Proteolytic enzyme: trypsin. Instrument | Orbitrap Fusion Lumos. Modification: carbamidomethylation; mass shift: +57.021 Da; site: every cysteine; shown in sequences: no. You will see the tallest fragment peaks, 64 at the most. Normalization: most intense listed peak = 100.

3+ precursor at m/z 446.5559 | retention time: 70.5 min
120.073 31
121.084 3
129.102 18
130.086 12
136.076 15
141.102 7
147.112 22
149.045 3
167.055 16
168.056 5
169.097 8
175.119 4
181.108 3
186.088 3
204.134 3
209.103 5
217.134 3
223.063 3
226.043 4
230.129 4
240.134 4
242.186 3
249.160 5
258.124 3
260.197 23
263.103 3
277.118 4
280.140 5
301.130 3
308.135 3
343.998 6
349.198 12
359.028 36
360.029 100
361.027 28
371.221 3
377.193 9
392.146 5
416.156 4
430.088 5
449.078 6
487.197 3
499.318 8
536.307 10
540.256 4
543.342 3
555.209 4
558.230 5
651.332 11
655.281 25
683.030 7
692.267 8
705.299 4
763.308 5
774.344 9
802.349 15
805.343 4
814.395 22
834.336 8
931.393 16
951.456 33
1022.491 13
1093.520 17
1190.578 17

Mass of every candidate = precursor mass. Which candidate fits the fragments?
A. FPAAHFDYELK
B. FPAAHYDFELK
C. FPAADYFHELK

Option B.

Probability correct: 99%
Identified fragments:
147.112: y1
260.197: y2
536.307: y4
651.332: y5
814.395: y6
951.456: y7
1022.491: y8
1093.520: y9
1190.578: y10
802.349: b7
129.102: y1-18
130.086: y1-17
242.186: y2-18
217.134: a2
240.134: int. PAA
280.140: int. AAH
377.193: int. PAAH
392.146: int. DFE
416.156: int. HYD
540.256: int. PAAHY
555.209: int. YDFE
655.281: int. PAAHYD
136.076: immonium Y